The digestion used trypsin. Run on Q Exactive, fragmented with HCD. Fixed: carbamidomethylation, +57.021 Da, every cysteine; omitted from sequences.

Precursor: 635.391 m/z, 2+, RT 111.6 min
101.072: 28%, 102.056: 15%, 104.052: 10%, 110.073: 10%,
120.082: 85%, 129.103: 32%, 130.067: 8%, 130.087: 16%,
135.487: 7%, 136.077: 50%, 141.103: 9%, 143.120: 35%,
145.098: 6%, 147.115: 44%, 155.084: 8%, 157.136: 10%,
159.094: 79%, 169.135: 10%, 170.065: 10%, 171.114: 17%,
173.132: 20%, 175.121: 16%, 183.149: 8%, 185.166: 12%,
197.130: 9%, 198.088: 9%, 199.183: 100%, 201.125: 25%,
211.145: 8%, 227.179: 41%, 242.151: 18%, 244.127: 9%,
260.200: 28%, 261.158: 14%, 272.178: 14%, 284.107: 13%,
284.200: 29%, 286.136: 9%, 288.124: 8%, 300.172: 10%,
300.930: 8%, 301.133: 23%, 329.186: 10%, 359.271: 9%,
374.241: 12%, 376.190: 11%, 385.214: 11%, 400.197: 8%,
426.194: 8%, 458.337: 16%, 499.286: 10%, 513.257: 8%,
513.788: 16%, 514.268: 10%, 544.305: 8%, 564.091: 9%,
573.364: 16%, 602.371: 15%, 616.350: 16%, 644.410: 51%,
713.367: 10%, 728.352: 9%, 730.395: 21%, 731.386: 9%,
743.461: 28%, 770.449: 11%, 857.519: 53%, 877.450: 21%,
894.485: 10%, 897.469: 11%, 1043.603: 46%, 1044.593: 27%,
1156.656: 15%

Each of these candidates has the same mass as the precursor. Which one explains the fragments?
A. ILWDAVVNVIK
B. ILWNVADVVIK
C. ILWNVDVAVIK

ILWNVADVVIK, labeled B.

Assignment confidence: 99%
Annotation: y1 147.115 | y2 260.200 | y3 359.271 | y4 458.337 | y5 573.364 | y6 644.410 | y7 743.461 | y8 857.519 | y9 1043.603 | y10 1156.656 | b2 227.179 | y1-H2O 129.103 | y1-NH3 130.087 | y9-NH3++ 513.788 | b8-NH3 894.485 | a2 199.183 | VADV internal 385.214 | imm. W 159.094